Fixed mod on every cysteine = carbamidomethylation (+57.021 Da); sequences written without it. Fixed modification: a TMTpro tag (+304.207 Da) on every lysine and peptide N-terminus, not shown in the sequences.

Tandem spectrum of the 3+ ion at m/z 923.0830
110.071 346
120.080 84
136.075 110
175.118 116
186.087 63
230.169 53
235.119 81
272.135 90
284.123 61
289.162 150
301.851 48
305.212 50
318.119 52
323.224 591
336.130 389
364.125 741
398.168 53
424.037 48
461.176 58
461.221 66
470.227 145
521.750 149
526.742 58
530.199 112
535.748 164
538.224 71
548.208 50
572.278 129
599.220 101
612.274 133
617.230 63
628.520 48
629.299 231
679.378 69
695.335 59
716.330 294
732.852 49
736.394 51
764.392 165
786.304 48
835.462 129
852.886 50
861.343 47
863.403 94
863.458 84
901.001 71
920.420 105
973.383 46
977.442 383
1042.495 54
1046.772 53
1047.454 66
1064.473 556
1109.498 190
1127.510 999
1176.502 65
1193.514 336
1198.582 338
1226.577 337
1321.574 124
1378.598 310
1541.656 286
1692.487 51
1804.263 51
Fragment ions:
110.071: H immonium
120.080: F immonium
136.075: Y immonium
175.118: y1
186.087: internal GQ
235.119: internal HP
272.135: y2-NH3
284.123: internal PGE
289.162: y2
305.212: tag ion
398.168: internal PGEN
461.221: b6-H2O 2+
470.227: b6 2+
526.742: b7-H2O 2+
535.748: b7 2+
572.278: y5
612.274: y6-NH3
629.299: y6
716.330: y7
863.403: y8
920.420: y9
977.442: y10
1047.454: y11-NH3
1064.473: y11
1109.498: b8-H2O
1127.510: b8
1176.502: y23 2+
1193.514: y12
1198.582: a9
1226.577: b9
1321.574: y13
1378.598: y14
1541.656: y15
Matches:
1) Q[Ammonia-loss]DHPSSMGVYGQESGGFSGPGENR, 0.70

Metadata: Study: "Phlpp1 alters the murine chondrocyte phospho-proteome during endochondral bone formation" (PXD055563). Species of origin: Mus musculus. Experimental condition: material: chondrocytes; extract: total protein (unenriched); fraction: 05. Proteolytic enzyme: trypsin. Recorded on Orbitrap Fusion Lumos.